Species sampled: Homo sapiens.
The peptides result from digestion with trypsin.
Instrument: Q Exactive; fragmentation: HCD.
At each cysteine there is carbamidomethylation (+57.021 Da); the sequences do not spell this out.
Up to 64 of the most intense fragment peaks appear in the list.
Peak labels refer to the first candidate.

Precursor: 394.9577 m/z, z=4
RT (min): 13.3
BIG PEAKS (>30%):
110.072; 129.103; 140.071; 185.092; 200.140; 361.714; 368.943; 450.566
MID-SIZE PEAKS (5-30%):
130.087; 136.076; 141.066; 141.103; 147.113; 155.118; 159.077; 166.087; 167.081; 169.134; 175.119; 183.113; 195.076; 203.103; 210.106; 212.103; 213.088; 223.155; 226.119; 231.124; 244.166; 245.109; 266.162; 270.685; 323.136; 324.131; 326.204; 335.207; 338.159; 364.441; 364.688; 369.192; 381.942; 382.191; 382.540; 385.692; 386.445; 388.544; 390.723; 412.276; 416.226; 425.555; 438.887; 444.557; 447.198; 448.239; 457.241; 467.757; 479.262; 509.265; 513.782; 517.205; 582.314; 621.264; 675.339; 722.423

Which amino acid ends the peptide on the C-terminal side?
Lysine, written K.

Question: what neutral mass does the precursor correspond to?
With 1.00728 as the proton mass, (m/z − 1.00728) × 4 = 1575.802 Da.

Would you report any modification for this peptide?
No modifications to list.

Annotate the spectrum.
y1 = 147.113, y4^2 = 270.685, y5^2 = 335.207, y7^2 = 457.241, y8^2 = 513.782, y9^2 = 582.314, y9^3 = 388.544, y11^2 = 675.339, y11^3 = 450.566, y1-H2O = 129.103, y1-NH3 = 130.087, y5-H2O^2 = 326.204, y6-H2O^2 = 390.723, y7-H2O^2 = 448.239, a2 = 200.140, internal GEH = 324.131, imm H = 110.072

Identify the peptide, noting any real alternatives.
NLGEHIDEEKHKK
Confidence in the match: firm
Competing matches: none close

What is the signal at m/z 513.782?
You are looking at y8^2 at m/z 513.782, which corresponds to the last 8 residues (IDEEKHKK), charge 2+.

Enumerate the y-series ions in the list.
y1, y4, y5, y7, y8, y9 and y11.